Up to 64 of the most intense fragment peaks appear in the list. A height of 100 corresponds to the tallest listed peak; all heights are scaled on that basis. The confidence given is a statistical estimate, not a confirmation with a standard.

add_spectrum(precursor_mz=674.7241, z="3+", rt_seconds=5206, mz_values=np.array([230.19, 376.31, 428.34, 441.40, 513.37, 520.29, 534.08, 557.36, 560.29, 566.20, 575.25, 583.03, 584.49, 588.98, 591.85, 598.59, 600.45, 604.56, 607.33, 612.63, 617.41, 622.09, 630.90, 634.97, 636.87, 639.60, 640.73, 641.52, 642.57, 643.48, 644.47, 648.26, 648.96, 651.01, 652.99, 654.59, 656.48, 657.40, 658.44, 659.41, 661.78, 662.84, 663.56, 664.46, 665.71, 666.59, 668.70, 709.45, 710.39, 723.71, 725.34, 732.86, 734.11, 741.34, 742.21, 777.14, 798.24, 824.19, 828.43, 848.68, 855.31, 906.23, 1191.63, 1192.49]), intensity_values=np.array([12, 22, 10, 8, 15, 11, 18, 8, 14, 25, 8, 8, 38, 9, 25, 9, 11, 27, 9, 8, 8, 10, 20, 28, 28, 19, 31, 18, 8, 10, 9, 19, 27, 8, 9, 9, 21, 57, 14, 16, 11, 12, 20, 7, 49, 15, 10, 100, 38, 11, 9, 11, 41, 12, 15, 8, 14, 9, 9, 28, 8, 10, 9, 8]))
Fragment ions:
ion	m/z
y1 +K(+229.16)	376.31
y2 +H	513.37
y4 +PV	709.45
y5^2+ +K(+229.16)	534.08
y6^2+ +T	584.49
y7^2+ +I	640.73
y8^2+ +W	734.11
y9^2+ +Q	798.24
y10^2+ +T	848.68
y10^3+	566.20
y11^2+ +D	906.23
y11^3+	604.56
y12^3+ +P	636.87
b6	742.21
b7 +I	855.31
b9^2+ +TK(+229.16)	657.40
b12^2+ +PVH	824.19
y6-18^2+	575.25
b7^2+ or b4	428.34
y4 iso1	710.39
Hits:
1. NPDTQWITK(+229.16)PVHK(+229.16) 0.99
Error: +2.0 ppm; Bond coverage: 11 of 12; Protein: Large ribosomal subunit protein eL15 (RPL15, P61313); Position in protein: 145-157; Order not fixed by the main ion series: P10-V11

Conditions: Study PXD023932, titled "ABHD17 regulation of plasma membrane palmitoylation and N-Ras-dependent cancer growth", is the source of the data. Biological source: Homo sapiens. Enzyme used for proteolysis: trypsin. Which fragmentation method? CID. MS2 resolution: low (0.5 m/z tolerance).